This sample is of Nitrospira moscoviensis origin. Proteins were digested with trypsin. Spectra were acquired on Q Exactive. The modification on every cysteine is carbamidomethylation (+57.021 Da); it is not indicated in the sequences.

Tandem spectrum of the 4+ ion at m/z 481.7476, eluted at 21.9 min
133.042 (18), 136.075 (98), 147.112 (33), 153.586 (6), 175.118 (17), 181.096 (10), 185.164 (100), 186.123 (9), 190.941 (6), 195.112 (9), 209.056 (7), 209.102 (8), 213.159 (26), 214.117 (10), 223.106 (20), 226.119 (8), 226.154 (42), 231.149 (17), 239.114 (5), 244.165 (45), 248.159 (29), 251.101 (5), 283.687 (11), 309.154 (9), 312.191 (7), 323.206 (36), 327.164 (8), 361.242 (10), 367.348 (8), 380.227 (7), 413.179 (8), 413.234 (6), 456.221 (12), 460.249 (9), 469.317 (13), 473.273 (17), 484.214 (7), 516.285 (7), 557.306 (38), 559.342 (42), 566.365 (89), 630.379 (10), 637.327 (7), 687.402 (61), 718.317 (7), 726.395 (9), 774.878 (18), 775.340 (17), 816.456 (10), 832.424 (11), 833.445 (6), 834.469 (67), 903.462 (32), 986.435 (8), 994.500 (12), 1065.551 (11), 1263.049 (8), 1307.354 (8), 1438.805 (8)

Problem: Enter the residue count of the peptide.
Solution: It has 18 residues.

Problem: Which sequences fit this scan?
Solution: VLYSSTHAAGPNCPPKPK
Match confidence: 99%

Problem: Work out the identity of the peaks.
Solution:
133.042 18 C(cam) immonium
136.075 98 Y immonium
147.112 33 y1
153.586 6 ?
175.118 17 ?
181.096 10 ?
185.164 100 a2
186.123 9 ?
190.941 6 ?
195.112 9 int PP
209.056 7 ?
209.102 8 int HA
213.159 26 b2
214.117 10 ?
223.106 20 int YS-CO
226.119 8 int AGP
226.154 42 y2-H2O
231.149 17 ?
239.114 5 int TH
244.165 45 y2
248.159 29 ?
251.101 5 int YS
283.687 11 y5^2
309.154 9 ?
312.191 7 ?
323.206 36 int PPK
327.164 8 ?
361.242 10 ?
367.348 8 ?
380.227 7 ?
413.179 8 int SSTH
413.234 6 ?
456.221 12 ?
460.249 9 ?
469.317 13 y4
473.273 17 ?
484.214 7 ?
516.285 7 ?
557.306 38 ?
559.342 42 ?
566.365 89 y5
630.379 10 ?
637.327 7 y12^2
687.402 61 ?
718.317 7 ?
726.395 9 y6
774.878 18 y15^2
775.340 17 ?
816.456 10 ?
832.424 11 ?
833.445 6 ?
834.469 67 ?
903.462 32 ?
986.435 8 ?
994.500 12 y9
1065.551 11 y10
1263.049 8 ?
1307.354 8 ?
1438.805 8 ?
Probable co-eluting peptide: KFGAPTITK [z=2] - 248.159 y2 | 361.242 y3 | 559.342 y5 | 630.379 y6 | 687.402 y7 | 816.456 b8 | 834.469 y8